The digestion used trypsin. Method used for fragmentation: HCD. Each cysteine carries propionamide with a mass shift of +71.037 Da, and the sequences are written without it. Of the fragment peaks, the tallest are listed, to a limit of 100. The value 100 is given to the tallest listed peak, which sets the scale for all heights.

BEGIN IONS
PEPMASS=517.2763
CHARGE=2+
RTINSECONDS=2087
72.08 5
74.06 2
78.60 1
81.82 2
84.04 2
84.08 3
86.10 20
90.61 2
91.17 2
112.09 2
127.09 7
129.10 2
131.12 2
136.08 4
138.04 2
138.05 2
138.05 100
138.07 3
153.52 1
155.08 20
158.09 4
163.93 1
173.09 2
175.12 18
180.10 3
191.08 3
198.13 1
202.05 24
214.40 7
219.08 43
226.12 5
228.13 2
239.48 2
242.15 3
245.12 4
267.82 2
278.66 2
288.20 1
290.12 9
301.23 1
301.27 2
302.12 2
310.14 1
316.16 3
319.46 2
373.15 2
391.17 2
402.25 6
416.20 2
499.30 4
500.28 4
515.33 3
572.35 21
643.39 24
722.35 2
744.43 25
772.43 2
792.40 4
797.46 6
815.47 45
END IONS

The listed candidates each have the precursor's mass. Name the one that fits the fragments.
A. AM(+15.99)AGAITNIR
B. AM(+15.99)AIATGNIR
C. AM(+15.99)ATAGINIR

C, i.e. AM(+15.99)ATAGINIR.

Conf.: 0.99
Interpreted peaks: [(74.06, "imm T"), (86.10, "imm L/I"), (112.09, "imm R-NH3"), (155.08, "b2-CH4SO"), (158.09, "y1-NH3"), (173.09, "int(AT)"), (175.12, "y1"), (191.08, "a2"), (219.08, "b2"), (226.12, "b3-CH4SO"), (228.13, "int(IN)"), (242.15, "int(AGI)"), (288.20, "y2"), (290.12, "b3"), (373.15, "b4-H2O"), (391.17, "b4"), (402.25, "y3"), (515.33, "y4"), (572.35, "y5"), (643.39, "y6"), (744.43, "y7"), (797.46, "y8-H2O"), (815.47, "y8")]